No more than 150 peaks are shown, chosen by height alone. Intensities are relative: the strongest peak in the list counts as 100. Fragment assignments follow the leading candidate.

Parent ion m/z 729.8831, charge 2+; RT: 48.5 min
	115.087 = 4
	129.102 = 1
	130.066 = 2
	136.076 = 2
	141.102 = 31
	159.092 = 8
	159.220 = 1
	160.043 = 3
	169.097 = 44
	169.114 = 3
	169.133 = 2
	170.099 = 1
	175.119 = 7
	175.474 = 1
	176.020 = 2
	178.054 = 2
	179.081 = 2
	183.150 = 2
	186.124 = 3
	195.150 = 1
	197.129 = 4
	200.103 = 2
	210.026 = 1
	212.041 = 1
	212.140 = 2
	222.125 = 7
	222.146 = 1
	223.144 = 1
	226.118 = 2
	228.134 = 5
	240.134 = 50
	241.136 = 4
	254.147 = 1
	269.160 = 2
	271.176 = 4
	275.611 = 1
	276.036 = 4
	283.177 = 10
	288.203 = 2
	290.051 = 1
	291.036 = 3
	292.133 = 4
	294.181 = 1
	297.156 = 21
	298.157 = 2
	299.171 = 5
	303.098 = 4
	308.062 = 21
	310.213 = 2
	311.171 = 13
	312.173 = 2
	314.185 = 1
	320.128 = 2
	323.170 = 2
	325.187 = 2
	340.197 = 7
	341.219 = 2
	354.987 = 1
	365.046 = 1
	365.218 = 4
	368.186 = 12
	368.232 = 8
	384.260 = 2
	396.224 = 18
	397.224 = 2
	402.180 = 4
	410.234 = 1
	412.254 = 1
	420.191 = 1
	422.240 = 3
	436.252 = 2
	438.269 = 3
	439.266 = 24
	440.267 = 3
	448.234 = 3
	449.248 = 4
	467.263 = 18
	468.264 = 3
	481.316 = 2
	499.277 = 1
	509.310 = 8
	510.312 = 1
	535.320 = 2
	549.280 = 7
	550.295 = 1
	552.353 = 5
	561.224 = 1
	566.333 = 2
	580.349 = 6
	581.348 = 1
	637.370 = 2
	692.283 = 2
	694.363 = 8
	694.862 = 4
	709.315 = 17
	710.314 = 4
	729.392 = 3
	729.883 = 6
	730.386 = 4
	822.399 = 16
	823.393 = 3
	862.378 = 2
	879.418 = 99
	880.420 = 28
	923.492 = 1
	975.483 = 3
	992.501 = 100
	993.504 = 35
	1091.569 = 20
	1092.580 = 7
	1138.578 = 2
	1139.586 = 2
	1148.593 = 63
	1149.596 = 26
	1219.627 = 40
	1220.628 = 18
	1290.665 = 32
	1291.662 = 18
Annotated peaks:
ion	m/z
y1	175.119
y2	288.203
y3	448.234
y4	549.280
y5	709.315
y6	822.399
y7	879.418
y8	992.501
y9	1091.569
y10	1148.593
y11	1219.627
y12	1290.665
y13++	694.363
b2	169.097
b3	240.134
b4	311.171
b6	467.263
b7	580.349
b8	637.370
y2-NH3	271.176
y5-NH3	692.283
y8-NH3	975.483
b3-H2O	222.125
b6-H2O	449.248
a2	141.102
a3	212.140
a4	283.177
a6	439.266
a7	552.353
parent++	729.883
int(AAG)	200.103
int(AGV)	228.134
int(PAAG)	297.156
int(AAGV)	299.171
int(AGVL)	341.219
int(PAAGV)	396.224
int(PAAGVL)	509.310
b2 M+1	170.099
b3 M+1	241.136
int(PAAG) M+1	298.157
b4 M+1	312.173
int(PAAGV) M+1	397.224
a6 M+1	440.267
b6 M+1	468.264
int(PAAGVL) M+1	510.312
b7 M+1	581.348
y13++ M+1	694.862
y5 M+1	710.314
parent++ M+1	730.386
y7 M+1	880.420
y8 M+1	993.504
y9 M+1	1092.580
y10 M+1	1149.596
y11 M+1	1220.628
y12 M+1	1291.662
Possible peptides:
  APAAGVLGLC[Carbamidomethyl]TC[Carbamidomethyl]LR | very high
Chemical formula: C61H107N19O18S2
Intensity explained: 83%
Precursor neutral mass: 1457.752 Da
Stretches of unproven order: none

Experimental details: Protein cleavage by trypsin. Recorded with HCD fragmentation (instrument: Q Exactive).